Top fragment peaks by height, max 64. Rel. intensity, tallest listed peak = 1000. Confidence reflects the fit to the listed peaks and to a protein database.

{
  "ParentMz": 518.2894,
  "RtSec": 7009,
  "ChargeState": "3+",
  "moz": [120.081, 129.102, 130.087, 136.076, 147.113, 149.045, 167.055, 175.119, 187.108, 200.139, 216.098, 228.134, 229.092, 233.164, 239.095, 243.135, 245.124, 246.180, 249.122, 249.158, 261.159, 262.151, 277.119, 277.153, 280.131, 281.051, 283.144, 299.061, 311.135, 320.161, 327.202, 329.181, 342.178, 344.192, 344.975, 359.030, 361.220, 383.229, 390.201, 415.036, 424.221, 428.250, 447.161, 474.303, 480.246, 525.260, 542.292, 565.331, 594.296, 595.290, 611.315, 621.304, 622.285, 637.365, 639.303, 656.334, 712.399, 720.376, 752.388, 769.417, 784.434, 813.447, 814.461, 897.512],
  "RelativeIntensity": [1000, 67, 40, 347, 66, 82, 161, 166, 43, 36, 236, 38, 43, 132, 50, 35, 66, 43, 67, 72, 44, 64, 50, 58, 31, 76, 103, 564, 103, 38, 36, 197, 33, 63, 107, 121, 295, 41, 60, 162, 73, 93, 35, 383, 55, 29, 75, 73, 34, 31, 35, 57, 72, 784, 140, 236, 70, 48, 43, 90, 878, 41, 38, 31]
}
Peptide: TNLVNNIFYLVSR, 99%
Elemental formula: C71H113N19O20 | Intensity explained: 68% | Bond coverage: 11 of 12 | Protein match: Spore cortex lytic enzyme (BATR1942_00375, A0ABN3Z4V8) | Residues whose order the peaks leave open: T1-N2
Annotation: 120.08 is imm. F | 136.08 is imm. Y | 175.12 is y_1+ | 187.11 is VS internal | 200.14 is NL-CO internal | 216.10 is b_2+ | 228.13 is NL internal | 229.09 is NN internal | 233.16 is IF-CO internal | 245.12 is y_2-NH3+ | 249.16 is YL-CO internal | 261.16 is IF internal | 262.15 is y_2+ | 277.15 is YL internal | 327.20 is NLV internal | 329.18 is b_3+ | 342.18 is NNI internal | 344.19 is y_3-NH3+ | 361.22 is y_3+ | 424.22 is IFY internal | 428.25 is b_4+ | 474.30 is y_4+ | 542.29 is b_5+ | 637.37 is y_5+ | 639.30 is b_6-NH3+ | 656.33 is b_6+ | 752.39 is b_7-NH3+ | 769.42 is b_7+ | 784.43 is y_6+ | 897.51 is y_7+

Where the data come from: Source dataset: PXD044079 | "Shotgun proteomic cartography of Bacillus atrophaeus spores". organism=Bacillus atrophaeus ATCC 9372. Sample details: strain: ATCC 9372; material: spores; extract: SDS-PAGE single band, trypsin digest. Digest: trypsin. Spectra from Q Exactive HF.